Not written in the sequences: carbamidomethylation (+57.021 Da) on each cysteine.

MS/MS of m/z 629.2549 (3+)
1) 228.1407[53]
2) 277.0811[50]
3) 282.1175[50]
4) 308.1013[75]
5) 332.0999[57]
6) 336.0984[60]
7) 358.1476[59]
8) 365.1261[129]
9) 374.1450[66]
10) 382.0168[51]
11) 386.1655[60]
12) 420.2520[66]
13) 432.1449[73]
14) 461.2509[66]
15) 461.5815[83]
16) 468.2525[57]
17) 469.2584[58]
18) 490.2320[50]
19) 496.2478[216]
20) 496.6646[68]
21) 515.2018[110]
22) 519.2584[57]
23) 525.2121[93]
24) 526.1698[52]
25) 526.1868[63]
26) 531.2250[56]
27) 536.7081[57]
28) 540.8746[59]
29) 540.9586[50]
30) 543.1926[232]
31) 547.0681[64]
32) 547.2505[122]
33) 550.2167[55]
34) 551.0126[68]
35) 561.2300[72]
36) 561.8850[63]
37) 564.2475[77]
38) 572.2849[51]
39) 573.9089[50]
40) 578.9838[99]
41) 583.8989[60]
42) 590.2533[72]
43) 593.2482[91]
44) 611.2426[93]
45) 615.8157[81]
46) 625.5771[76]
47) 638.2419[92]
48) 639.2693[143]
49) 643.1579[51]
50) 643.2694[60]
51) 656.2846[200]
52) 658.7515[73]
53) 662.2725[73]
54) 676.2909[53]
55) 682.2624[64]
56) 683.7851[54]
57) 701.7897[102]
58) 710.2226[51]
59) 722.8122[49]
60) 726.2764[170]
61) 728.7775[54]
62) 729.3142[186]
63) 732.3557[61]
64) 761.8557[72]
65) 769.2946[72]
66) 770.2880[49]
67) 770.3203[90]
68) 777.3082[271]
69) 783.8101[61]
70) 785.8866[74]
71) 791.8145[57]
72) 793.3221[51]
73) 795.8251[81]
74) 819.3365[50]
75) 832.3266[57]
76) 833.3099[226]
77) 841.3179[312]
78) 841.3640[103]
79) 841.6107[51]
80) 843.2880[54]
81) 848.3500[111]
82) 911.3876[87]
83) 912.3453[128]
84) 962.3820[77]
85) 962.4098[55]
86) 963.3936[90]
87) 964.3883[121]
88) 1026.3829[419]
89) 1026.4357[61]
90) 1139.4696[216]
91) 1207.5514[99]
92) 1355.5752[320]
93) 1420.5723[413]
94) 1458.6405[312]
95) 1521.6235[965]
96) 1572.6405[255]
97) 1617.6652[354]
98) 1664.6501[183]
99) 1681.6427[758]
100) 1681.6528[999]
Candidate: GFCTGSHINADDGM(+15.99)EMK
How sure: 50%
Next best: GFCTGSHINADDGMEM(+15.99)K, probability 45%
The fragments leave the site open.
Precursor neutral mass: 1884.743 Da
Annotation (first sequence):
- internal-GSH, 282.12
- b3, 365.13
- b7++, 374.15
- y4-CH4SO, 490.23
- y5-CH4SO, 547.25
- y10-H2O++, 561.23
- y5-H2O, 593.25
- y5, 611.24
- y13-H2O++, 701.79
- y6, 726.28
- y7-CH4SO, 777.31
- y15-H2O++, 832.33
- y8, 912.35
- y9-CH4SO, 962.38
- y9-CH4SO iso1, 963.39
- y9, 1026.38
- y10, 1139.47
- y13, 1420.57
- y14, 1521.62
- y15-CH4SO, 1617.67
- y15-NH3, 1664.65
- y15, 1681.65

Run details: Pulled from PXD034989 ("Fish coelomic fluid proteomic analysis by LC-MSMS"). The digesting enzyme was trypsin. Instrument: timsTOF Pro.